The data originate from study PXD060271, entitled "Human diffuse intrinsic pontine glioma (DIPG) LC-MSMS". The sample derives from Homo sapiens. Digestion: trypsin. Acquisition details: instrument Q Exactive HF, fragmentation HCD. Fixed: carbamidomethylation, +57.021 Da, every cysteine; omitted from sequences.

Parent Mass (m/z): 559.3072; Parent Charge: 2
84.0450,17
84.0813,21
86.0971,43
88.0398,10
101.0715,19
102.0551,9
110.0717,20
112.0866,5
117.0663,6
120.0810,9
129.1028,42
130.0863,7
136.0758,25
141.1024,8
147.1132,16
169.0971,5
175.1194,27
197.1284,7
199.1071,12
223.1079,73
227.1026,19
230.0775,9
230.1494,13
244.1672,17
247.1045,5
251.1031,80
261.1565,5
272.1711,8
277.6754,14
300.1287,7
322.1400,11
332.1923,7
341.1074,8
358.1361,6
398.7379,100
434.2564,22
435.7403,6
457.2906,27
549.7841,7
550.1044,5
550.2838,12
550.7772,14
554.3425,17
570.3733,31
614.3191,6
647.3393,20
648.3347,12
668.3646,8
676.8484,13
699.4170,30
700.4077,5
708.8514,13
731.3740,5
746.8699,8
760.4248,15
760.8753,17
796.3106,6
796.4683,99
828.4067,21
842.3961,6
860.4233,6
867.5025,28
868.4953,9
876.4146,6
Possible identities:
1. SYAPELGRPK [very high]
PTMs: none; Share of listed intensity explained: 64%; Cleavages seen: 7 of 9; Protein's organism: Homo sapiens
Marked peaks:
84.0450,17 [immonium E-H2O]
84.0813,21 [immonium K-NH3]
86.0971,43 [immonium L/I]
88.0398,10 [unknown]
101.0715,19 [unknown]
102.0551,9 [immonium E]
110.0717,20 [unknown]
112.0866,5 [immonium R-NH3]
117.0663,6 [unknown]
120.0810,9 [unknown]
129.1028,42 [y1-H2O]
130.0863,7 [y1-NH3]
136.0758,25 [immonium Y]
141.1024,8 [int AP-CO]
147.1132,16 [y1]
169.0971,5 [int AP]
175.1194,27 [unknown]
197.1284,7 [unknown]
199.1071,12 [int PE-CO]
223.1079,73 [a2]
227.1026,19 [int PE]
230.0775,9 [unknown]
230.1494,13 [unknown]
244.1672,17 [y2]
247.1045,5 [unknown]
251.1031,80 [b2]
261.1565,5 [unknown]
272.1711,8 [unknown]
277.6754,14 [unknown]
300.1287,7 [unknown]
322.1400,11 [b3]
332.1923,7 [unknown]
341.1074,8 [unknown]
358.1361,6 [unknown]
398.7379,100 [y7^2]
434.2564,22 [y8^2]
435.7403,6 [unknown]
457.2906,27 [y4]
549.7841,7 [unknown]
550.1044,5 [unknown]
550.2838,12 [unknown]
550.7772,14 [unknown]
554.3425,17 [unknown]
570.3733,31 [y5]
614.3191,6 [unknown]
647.3393,20 [unknown]
648.3347,12 [unknown]
668.3646,8 [unknown]
676.8484,13 [unknown]
699.4170,30 [y6]
700.4077,5 [unknown]
708.8514,13 [unknown]
731.3740,5 [unknown]
746.8699,8 [unknown]
760.4248,15 [unknown]
760.8753,17 [unknown]
796.3106,6 [unknown]
796.4683,99 [y7]
828.4067,21 [unknown]
842.3961,6 [unknown]
860.4233,6 [unknown]
867.5025,28 [y8]
868.4953,9 [unknown]
876.4146,6 [unknown]